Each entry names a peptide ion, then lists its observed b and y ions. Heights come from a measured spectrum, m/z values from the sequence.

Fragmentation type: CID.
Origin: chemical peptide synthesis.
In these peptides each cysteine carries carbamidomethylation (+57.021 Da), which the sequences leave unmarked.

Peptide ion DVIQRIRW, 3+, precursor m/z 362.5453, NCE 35
181.1028;1 = y2^2
205.0972;14 = y1
215.1026;107 = b2
237.6448;1 = y3^2
306.6768;2 = b5^2
315.6954;21 = y4^2
328.1867;8 = b3
361.1983;1 = y2
363.2189;1 = b6^2
379.7246;96 = y5^2
436.2667;1000 = y6^2
441.2694;7 = b7^2
456.2453;1 = b4
474.2823;4 = y3
485.8009;3 = y7^2
612.3464;1 = b5
630.3834;1 = y4

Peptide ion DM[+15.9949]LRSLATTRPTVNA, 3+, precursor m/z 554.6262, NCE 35
204.0979;74 = y2
263.0696;17 = b2
266.6310;2 = b4^2
303.1663;15 = y3
310.1471;5 = b5^2
329.1876;31 = y6^2
366.6891;29 = b6^2
376.1537;7 = b3
379.7114;10 = y7^2
402.2076;116 = b7^2
404.2140;8 = y4
430.2352;50 = y8^2
452.7315;52 = b8^2
501.2667;169 = y5
503.2553;48 = b9^2
522.2958;44 = y10^2
532.2548;39 = b4
565.8118;8 = y11^2
581.3058;230 = b10^2
619.2868;18 = b5
629.8323;24 = b11^2
643.8624;20 = y12^2
657.3679;52 = y6
680.3561;85 = b12^2
700.4044;28 = y13^2
729.8903;1000 = b13^2
732.3709;41 = b6
758.4155;46 = y7
773.9221;7 = y14^2
786.9117;778 = b14^2
803.4080;53 = b7
859.4632;39 = y8
904.4557;11 = b8
930.5003;14 = y9
1005.5034;1 = b9
1043.5844;1 = y10
1258.6572;1 = b11

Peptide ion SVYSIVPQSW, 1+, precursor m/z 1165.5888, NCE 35
350.1711;1 = b3
420.1878;6 = y3
437.2031;2 = b4
517.2405;1000 = y4
550.2871;23 = b5
616.3090;135 = y5
649.3555;99 = b6
729.3930;12 = y6
746.4083;5 = b7
816.4250;28 = y7
874.4669;23 = b8
961.4989;151 = b9
979.4883;64 = y8
1078.5568;1 = y9

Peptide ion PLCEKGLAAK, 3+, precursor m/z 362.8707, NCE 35
145.0972;5 = y3^2
147.1128;89 = y1
211.1441;114 = b2
218.1499;132 = y2
230.1499;21 = y5^2
289.1870;178 = y3
294.1974;51 = y6^2
314.6598;58 = b5^2
343.1705;133 = b6^2
358.7187;3 = y7^2
371.1747;93 = b3
399.7126;470 = b7^2
402.2711;149 = y4
435.2311;943 = b8^2
438.7340;834 = y8^2
459.2926;376 = y5
470.7497;361 = b9^2
495.2761;1000 = y9^2
500.2173;182 = b4
587.3875;18 = y6
628.3123;61 = b5
685.3338;9 = b6
716.4301;28 = y7
798.4178;6 = b7
869.4550;7 = b8

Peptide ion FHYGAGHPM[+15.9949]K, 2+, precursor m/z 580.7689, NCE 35
285.1346;641 = b2
293.1443;4 = y5^2
294.1482;21 = y2
317.1426;1 = b6^2
357.1736;8 = y7^2
391.2010;315 = y3
434.1985;22 = b8^2
448.1979;338 = b3
505.2194;24 = b4
507.2347;342 = y9^2
507.7162;342 = b9^2
528.2599;40 = y4
576.2565;33 = b5
585.2814;30 = y5
633.2780;58 = b6
656.3185;42 = y6
713.3399;394 = y7
770.3369;353 = b7
867.3896;9 = b8
876.4033;1000 = y8
1013.4622;12 = y9
1014.4250;36 = b9

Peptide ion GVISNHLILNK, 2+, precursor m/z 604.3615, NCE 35
261.1557;183 = y2
270.1812;53 = b3
357.2133;87 = b4
361.2032;16 = b7^2
369.2371;18 = y6^2
374.2398;386 = y3
417.7452;27 = b8^2
426.2585;51 = y7^2
469.7745;249 = y8^2
471.2562;41 = b5
474.2873;48 = b9^2
487.3239;250 = y4
526.3166;1000 = y9^2
531.3087;41 = b10^2
600.4079;5 = y5
608.3151;4 = b6
721.3992;198 = b7
737.4669;151 = y6
834.4832;454 = b8
851.5098;130 = y7
938.5418;357 = y8
947.5673;239 = b9
1051.6259;98 = y9
1061.6102;177 = b10
1150.6942;1 = y10

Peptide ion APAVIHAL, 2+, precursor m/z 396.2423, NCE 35
132.1019;14 = y1
169.0972;134 = b2
203.1390;33 = y2
227.1446;1 = y4^2
240.1343;62 = b3
276.6788;1 = y5^2
295.1765;88 = b6^2
312.1974;41 = y6^2
330.6950;117 = b7^2
339.2027;150 = b4
340.1979;83 = y3
360.7238;1000 = y7^2
452.2867;19 = b5
453.2820;230 = y4
552.3504;132 = y5
589.3456;55 = b6
623.3875;423 = y6
660.3828;29 = b7
720.4403;28 = y7

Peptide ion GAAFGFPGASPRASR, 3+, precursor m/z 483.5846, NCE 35
129.0659;1 = b2
175.1190;2 = y1
200.1030;94 = b3
245.1482;1 = y4^2
262.1510;2 = y2
293.6746;7 = y5^2
333.1881;2 = y3
337.1906;14 = y6^2
347.1714;168 = b4
372.7092;4 = y7^2
401.2199;11 = y8^2
404.1928;67 = b5
449.7463;494 = y9^2
489.2892;1 = y4
523.2805;284 = y10^2
551.7913;1000 = y11^2
586.3420;1 = y5
625.3254;752 = y12^2
637.8174;2 = b14^2
648.3140;3 = b7
660.8440;206 = y13^2
673.3740;1 = y6
705.3355;2 = b8
776.3726;4 = b9
801.4326;1 = y8
863.4046;1 = b10

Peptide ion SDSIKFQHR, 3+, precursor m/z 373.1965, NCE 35
175.1190;63 = y1
203.0663;121 = b2
220.6219;3 = y3^2
266.1423;5 = b5^2
290.0983;20 = b3
294.1561;10 = y4^2
312.1779;18 = y2
358.2036;136 = y5^2
403.1823;5 = b4
414.7456;123 = y6^2
440.2365;17 = y3
458.2616;1000 = y7^2
472.2352;9 = b8^2
515.7751;177 = y8^2
531.2773;21 = b5
587.3049;15 = y4
678.3457;1 = b6
715.3998;4 = y5
806.4043;1 = b7

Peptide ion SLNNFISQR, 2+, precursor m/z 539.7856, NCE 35
175.1190;47 = y1
201.1234;122 = b2
303.1775;111 = y2
315.1663;30 = b3
382.7061;4 = y6^2
390.2096;1000 = y3
429.2092;110 = b4
439.7276;655 = y7^2
496.2696;26 = y8^2
503.2936;646 = y4
576.2776;276 = b5
650.3621;248 = y5
689.3617;302 = b6
764.4050;231 = y6
776.3937;29 = b7
878.4479;617 = y7
904.4523;45 = b8

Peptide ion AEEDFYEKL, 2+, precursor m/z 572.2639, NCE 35
201.0870;258 = b2
260.1969;216 = y2
330.1296;92 = b3
350.1892;13 = y5^2
389.2395;139 = y3
445.1565;129 = b4
472.2240;77 = y7^2
506.7166;1000 = b8^2
536.7453;183 = y8^2
552.3028;258 = y4
592.2249;205 = b5
699.3712;133 = y5
755.2883;129 = b6
814.3981;302 = y6
884.3309;459 = b7
943.4407;809 = y7
1012.4258;299 = b8
1072.4833;10 = y8

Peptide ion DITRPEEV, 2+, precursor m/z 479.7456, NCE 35
229.1183;346 = b2
243.6372;1 = b4^2
247.1288;31 = y2
292.1635;1 = b5^2
315.1663;2 = y5^2
330.1660;63 = b3
365.6901;15 = y6^2
376.1714;4 = y3
421.2061;193 = b7^2
422.2322;83 = y7^2
473.2242;227 = y4
486.2671;204 = b4
583.3198;4 = b5
629.3253;115 = y5
712.3624;137 = b6
730.3730;1000 = y6
841.4050;245 = b7

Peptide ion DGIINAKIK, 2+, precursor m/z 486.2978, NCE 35
147.1128;21 = y1
173.0557;14 = b2
230.1681;1 = y4^2
260.1969;47 = y2
286.1397;296 = b3
287.1896;31 = y5^2
343.7316;89 = y6^2
388.2918;36 = y3
399.2238;45 = b4
400.2737;124 = y7^2
413.2451;2 = b8^2
428.7844;944 = y8^2
459.3289;94 = y4
513.2667;9 = b5
573.3719;503 = y5
584.3038;34 = b6
686.4559;1000 = y6
712.3988;22 = b7
799.5400;19 = y7
825.4828;120 = b8
856.5615;2 = y8